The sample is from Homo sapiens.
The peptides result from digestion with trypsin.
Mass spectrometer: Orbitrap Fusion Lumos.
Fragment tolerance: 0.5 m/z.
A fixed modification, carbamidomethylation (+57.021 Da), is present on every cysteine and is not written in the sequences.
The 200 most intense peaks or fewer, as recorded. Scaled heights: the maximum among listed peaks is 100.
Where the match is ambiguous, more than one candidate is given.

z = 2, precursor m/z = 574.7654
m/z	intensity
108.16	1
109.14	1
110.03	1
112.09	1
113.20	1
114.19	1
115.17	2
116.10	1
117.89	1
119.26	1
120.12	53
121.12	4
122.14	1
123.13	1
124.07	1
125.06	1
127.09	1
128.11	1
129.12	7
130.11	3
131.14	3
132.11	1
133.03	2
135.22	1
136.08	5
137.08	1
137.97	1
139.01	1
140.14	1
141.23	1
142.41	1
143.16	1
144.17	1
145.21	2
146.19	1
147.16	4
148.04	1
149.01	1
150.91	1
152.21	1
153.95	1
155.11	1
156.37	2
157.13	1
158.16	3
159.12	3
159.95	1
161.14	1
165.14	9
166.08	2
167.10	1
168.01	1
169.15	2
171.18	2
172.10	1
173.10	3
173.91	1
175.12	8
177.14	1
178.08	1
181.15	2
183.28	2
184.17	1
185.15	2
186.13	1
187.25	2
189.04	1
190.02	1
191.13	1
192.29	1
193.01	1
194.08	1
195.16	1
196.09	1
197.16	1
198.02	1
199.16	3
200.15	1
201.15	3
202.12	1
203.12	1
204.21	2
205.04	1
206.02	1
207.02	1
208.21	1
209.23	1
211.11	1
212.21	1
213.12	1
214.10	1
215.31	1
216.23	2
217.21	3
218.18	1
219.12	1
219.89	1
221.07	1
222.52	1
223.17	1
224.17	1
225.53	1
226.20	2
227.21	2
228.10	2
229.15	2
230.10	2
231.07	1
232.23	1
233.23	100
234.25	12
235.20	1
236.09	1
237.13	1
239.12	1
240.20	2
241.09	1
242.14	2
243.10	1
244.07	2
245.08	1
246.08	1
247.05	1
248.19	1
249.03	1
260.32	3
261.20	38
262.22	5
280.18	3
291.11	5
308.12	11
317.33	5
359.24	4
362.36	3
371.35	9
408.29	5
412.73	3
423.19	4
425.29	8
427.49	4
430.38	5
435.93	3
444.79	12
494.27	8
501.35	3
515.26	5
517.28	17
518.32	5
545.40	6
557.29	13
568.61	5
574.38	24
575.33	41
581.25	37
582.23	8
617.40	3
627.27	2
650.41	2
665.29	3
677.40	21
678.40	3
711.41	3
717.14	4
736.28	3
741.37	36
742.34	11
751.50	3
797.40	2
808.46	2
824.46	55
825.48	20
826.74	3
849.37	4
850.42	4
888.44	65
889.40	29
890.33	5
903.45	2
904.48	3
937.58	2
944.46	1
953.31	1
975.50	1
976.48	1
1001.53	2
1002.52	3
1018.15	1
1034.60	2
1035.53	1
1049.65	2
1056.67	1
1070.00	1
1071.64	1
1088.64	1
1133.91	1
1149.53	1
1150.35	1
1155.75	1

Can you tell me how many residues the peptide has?
Peptide length = 9 residues.

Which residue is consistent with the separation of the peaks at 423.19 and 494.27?
Peak-to-peak difference 71.08; matches alanine (A), residue mass 71.04.

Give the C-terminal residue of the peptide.
R, arginine.

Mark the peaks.
175.12 is y1 +R, 423.19 is y3 +TM[Oxidation], 494.27 is y4 +A, 581.25 is y5 +S, 741.37 is y6 +C, 371.35 is y6(2+), 888.44 is y7 +F, 444.79 is y7(2+), 1001.53 is y8 +I, 501.35 is y8(2+), 261.20 is b2 +FI, 408.29 is b3 +F, 158.16 is y1-NH3, 233.23 is a2, 582.23 is y5 13C, 742.34 is y6 13C, 889.40 is y7 13C

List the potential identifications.
FIFCSATM[Oxidation]R, confident, 99%

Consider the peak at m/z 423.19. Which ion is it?
What appears at m/z 423.19 is y3, namely the last 3 residues (TMR), charge 1+.

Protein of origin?
Protein SCAI (SCAI, Q8N9R8), residues 544 to 552.

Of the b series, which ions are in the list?
b2 and b3.